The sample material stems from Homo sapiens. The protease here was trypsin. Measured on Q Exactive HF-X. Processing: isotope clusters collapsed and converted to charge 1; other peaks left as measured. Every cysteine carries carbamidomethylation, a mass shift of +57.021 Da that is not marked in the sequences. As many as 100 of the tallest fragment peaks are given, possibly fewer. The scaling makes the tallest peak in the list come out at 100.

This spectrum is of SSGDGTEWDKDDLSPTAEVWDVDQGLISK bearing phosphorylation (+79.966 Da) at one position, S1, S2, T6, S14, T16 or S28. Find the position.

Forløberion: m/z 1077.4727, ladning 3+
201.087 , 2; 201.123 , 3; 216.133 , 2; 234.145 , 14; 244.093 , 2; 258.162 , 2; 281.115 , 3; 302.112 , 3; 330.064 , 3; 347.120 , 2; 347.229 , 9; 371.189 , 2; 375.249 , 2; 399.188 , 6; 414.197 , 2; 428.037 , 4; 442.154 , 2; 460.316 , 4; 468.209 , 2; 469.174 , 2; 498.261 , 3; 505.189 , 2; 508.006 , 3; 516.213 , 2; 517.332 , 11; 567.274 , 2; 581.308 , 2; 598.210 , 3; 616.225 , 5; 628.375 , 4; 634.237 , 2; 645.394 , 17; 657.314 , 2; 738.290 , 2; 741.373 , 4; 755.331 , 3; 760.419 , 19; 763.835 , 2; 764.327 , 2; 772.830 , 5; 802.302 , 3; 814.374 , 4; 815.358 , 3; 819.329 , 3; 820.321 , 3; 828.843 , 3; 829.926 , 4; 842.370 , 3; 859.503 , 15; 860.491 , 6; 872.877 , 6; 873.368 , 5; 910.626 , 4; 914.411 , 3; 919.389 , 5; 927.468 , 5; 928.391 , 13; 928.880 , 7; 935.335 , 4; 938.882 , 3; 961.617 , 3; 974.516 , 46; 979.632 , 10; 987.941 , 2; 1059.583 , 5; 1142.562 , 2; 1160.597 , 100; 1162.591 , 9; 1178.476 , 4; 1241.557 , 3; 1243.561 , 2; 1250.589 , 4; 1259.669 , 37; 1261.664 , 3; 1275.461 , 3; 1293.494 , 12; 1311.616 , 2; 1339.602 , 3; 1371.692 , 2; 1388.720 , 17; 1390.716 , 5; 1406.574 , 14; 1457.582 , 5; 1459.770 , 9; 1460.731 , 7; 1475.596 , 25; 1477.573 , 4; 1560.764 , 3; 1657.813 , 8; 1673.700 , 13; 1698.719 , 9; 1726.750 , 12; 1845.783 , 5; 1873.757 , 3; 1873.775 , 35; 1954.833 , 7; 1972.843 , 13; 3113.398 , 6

The modification lies on S14, hence SSGDGTEWDKDDLS(ph)PTAEVWDVDQGLISK. The evidence from y14 at 1560.764 and y15 at 1657.813 fits S14 and not T16. What is seen for b9 at 935.335, b11 at 1178.476 and b13 at 1406.574 fits S14 and does not fit T6. S14, not S2, is consistent with b9 at 935.335, b11 at 1178.476 and b13 at 1406.574.

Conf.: 98%
Peak identities:
201.087  int. AE
201.123  int. IS
216.133  y2-H2O
234.145  y2
244.093  int. DQ
302.112  int. WD
347.120  b4
347.229  y3
399.188  int. PTAE
414.197  int. DQGL
460.316  y4
505.189  b6
516.213  int. WDVD
517.332  y5
616.225  b7-H2O
628.375  y6-NH3
634.237  b7
645.394  y6
738.290  b14-H3PO4 2+
760.419  y7
802.302  b8-H2O
820.321  b8
859.503  y8
872.877  b17-H3PO4 2+
935.335  b9
974.516  y9
1142.562  y10-H2O
1160.597  y10
1178.476  b11
1259.669  y11
1275.461  b12-H2O
1293.494  b12
1371.692  y12-NH3
1388.720  y12
1406.574  b13
1459.770  y13
1475.596  b14-H3PO4
1560.764  y14
1657.813  y15
1673.700  b16-H3PO4
1873.775  b18-H3PO4
1972.843  b19-H3PO4